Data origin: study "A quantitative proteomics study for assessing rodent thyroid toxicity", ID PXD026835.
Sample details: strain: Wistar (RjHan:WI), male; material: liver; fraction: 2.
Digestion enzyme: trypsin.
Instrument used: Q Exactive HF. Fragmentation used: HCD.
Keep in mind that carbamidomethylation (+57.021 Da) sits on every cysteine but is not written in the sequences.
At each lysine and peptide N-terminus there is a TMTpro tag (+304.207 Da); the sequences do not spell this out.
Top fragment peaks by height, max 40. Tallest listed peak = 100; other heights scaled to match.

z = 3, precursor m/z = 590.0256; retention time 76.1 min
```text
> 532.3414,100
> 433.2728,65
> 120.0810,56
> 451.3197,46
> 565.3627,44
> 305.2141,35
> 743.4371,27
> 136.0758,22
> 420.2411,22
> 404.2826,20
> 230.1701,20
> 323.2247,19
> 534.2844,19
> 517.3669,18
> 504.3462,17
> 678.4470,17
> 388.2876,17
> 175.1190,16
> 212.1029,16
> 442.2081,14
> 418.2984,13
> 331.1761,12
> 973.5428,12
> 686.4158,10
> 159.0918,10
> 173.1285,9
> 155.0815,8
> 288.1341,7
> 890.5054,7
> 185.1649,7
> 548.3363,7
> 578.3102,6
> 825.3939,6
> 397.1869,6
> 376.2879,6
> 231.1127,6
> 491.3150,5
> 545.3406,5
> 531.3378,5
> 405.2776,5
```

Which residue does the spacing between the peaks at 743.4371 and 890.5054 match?
The separation is 147.0683, consistent with phenylalanine (F) at residue mass 147.0684.

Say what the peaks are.
532.3414 b2; 433.2728 b1; 120.0810 imm. F; 451.3197 y1; 565.3627 y2; 305.2141 whole tag; 743.4371 b5; 504.3462 a2; 678.4470 y3; 212.1029 internal PGG; 973.5428 b7-H2O; 686.4158 b4; 155.0815 internal PG; 890.5054 b6; 548.3363 y2-NH3; 405.2776 a1

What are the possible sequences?
QVPGGFTVINK
Reliability: 99%

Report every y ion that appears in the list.
y1, y2 and y3.

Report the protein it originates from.
Homogentisate 1,2-dioxygenase (Hgd, A6IR88), residues 238 to 248.

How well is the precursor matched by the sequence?
Theoretical m/z = 590.0253, thus error = +0.5 ppm.